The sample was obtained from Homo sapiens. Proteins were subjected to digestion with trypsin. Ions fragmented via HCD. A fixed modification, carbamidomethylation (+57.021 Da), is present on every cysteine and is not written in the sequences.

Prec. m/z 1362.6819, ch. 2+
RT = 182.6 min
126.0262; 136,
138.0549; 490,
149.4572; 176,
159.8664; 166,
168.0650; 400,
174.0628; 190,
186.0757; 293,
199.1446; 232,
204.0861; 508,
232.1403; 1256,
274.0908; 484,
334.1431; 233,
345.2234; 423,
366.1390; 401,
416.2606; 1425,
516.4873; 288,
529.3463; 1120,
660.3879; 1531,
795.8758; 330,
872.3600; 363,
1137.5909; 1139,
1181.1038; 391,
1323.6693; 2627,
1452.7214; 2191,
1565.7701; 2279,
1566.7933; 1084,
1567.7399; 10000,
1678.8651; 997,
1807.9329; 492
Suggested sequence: VVAQSTNSEEIIEGEYNTVMLAIGR with an M+1 precursor (good, 90%)
Molecular formula: C116H191N31O42S
Calculated mass: 2722.3484 Da
Explained intensity: 50%
Bond coverage: 12 of 24
Species: Homo sapiens
Neutral mass: 2723.349 Da (M+1 peak)
Interpreted peaks:
199.1446	b2
232.1403	y2
345.2234	y3
416.2606	y4
529.3463	y5
660.3879	y6
1137.5909	y10
1323.6693	y12
1452.7214	y13
1565.7701	y14
1678.8651	y15
1807.9329	y16